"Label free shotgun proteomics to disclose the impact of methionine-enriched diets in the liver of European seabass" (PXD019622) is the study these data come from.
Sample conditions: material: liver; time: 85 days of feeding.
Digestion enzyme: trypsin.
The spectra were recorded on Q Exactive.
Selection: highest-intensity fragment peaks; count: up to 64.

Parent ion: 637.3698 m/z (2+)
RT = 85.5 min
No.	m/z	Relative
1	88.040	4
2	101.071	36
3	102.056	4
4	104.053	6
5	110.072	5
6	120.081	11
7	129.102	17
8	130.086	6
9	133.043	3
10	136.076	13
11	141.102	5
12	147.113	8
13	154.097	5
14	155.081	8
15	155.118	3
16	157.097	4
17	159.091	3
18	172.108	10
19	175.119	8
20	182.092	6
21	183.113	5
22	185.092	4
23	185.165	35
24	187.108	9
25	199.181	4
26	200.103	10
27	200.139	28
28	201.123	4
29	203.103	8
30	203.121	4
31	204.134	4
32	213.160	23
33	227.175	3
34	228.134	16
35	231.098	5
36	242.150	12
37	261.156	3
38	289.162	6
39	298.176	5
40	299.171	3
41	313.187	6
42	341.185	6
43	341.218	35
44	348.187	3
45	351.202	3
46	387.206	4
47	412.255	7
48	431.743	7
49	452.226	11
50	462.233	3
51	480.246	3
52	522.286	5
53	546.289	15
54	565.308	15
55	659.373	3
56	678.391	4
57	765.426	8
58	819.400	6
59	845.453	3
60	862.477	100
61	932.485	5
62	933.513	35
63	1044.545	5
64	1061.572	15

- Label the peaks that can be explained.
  {"immonium Q": 101.071, "immonium Y": 136.076, "internal-PS-CO": 157.097, "internal-QA-CO": 172.108, "y1": 175.119, "internal-SI-H2O": 183.113, "internal-PS": 185.092, "a2": 185.165, "internal-IL-CO": 199.181, "internal-QA": 200.103, "internal-SI": 201.123, "b2": 213.160, "internal-IL": 227.175, "internal-LQ": 242.150, "y3": 289.162, "internal-PSI": 298.176, "internal-LQA": 313.187, "b3": 341.218, "b4": 412.255, "y8²⁺": 431.743, "y4": 452.226, "y10-H2O²⁺": 522.286, "y5": 565.308, "y6": 678.391, "y7": 765.426, "y8-NH3": 845.453, "y8": 862.477, "y9": 933.513, "y10-NH3": 1044.545, "y10": 1061.572}

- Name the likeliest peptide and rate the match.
  VLQAPSILYGGR - 99%

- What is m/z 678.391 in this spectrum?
  The ion y6 gives the peak at m/z 678.391; it corresponds to the last 6 residues (ILYGGR), charge 1+.

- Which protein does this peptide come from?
  Protein argonaute-2 (AGO2, A0A8C4ENB0), residues 456 to 467; number of other genes with the same peptide: 6.

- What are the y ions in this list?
  y1, y3, y4, y5, y6, y7, y8, y9 and y10.

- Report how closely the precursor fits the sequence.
  Against the calculated m/z of 637.3668, the error is +4.7 ppm.